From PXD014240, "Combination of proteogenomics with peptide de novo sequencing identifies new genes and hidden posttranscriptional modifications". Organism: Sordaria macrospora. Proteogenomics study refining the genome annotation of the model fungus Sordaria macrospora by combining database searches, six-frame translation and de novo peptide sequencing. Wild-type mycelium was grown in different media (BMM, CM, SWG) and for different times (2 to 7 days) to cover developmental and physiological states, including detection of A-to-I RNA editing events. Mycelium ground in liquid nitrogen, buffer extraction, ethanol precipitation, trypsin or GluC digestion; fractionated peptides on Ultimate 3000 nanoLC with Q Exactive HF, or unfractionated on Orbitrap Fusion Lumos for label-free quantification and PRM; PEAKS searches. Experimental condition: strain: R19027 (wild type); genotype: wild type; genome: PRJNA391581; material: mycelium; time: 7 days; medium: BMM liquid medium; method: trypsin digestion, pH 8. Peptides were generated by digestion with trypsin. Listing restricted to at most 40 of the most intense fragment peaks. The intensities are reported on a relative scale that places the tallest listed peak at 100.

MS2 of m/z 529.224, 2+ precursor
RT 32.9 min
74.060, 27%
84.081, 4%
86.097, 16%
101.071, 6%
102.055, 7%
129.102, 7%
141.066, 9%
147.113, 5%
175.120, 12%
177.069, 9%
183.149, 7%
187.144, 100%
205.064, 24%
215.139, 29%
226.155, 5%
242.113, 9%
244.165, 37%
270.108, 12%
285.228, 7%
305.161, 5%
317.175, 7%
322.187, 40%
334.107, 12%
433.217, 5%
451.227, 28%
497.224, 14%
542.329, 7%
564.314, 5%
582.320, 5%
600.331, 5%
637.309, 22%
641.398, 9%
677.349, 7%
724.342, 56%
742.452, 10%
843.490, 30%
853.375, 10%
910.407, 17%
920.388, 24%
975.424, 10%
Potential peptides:
  M(ox)GESWEFR: 99%
Modified residues: oxidation on M1
Intensity explained: 43%
Bonds covered: 7 of 7
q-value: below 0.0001
Species: Sordaria macrospora
Assignments: Imm-E 102.055 | b2-CH4SO 141.066 | y1 175.120 | a2 177.069 | b2 205.064 | b3-CH4SO 270.108 | y2-NH3 305.161 | y2 322.187 | b3 334.107 | y3-H2O 433.217 | y3 451.227 | precursor-CH4SO^2 497.224 | y4 637.309 | y5 724.342 | y6 853.375 | y7 910.407